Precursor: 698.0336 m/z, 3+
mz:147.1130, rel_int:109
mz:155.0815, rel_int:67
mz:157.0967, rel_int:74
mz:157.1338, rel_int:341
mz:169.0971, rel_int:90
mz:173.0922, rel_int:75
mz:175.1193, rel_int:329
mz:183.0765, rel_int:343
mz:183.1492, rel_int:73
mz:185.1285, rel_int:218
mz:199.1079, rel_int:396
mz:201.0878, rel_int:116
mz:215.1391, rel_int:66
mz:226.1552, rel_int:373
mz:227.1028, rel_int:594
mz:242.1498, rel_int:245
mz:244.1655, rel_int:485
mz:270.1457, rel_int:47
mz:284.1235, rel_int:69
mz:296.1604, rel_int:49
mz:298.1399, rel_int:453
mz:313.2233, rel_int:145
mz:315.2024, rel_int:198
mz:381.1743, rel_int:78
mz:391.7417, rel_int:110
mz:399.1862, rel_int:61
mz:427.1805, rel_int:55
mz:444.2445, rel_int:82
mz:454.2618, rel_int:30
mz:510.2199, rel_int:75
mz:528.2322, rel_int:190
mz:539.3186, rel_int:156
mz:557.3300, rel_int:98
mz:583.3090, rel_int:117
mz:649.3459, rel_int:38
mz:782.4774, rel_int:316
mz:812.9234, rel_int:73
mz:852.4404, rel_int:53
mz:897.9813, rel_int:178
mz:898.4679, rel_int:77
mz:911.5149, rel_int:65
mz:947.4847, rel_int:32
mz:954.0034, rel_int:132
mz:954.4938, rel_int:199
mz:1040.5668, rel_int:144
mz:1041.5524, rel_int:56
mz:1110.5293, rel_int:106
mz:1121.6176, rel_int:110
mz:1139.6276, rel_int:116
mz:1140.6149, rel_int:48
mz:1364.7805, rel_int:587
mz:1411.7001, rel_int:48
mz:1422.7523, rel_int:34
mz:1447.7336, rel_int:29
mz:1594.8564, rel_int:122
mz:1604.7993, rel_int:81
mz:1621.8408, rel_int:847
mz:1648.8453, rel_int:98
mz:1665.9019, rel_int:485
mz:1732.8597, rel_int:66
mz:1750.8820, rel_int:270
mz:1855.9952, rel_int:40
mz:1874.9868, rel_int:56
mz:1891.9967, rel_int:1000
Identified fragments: 147.1130 = y1, 169.0971 = AP internal, 173.0922 = a2, 183.0765 = b2-H2O, 199.1079 = PE-CO internal, 201.0878 = b2, 226.1552 = y2-H2O, 227.1028 = PE internal, 244.1655 = y2, 270.1457 = a3, 298.1399 = b3, 315.2024 = y3, 391.7417 = y7^2, 399.1862 = a4, 427.1805 = b4, 444.2445 = y4, 528.2322 = PEATE internal, 539.3186 = y5-H2O, 557.3300 = y5, 583.3090 = PKVEE internal, 782.4774 = y7, 897.9813 = y16^2, 911.5149 = y8, 1040.5668 = y9, 1121.6176 = y10-H2O, 1139.6276 = y10, 1364.7805 = y12, 1594.8564 = y14, 1648.8453 = b15, 1665.9019 = y15, 1874.9868 = y17-NH3, 1891.9967 = y17
Best candidate: [Acetyl]-SAPEATEPKVEEPKIEAPK [0.99]
Monoisotopic mass: 2091.0736 Da
Explained intensity: 64%
Cleavages seen: 14 of 18
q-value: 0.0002

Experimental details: Sampled organism(s): Verticillium dahliae JR2. Sample details: strain: JR2; material: mycelium; medium: potato dextrose medium; time: 5 days growth; extract: GFP-Trap pull-down eluate. Protein cleavage by trypsin. Note that the instrument was Q Exactive HF. Note that fragments of known charge are reported as if singly charged.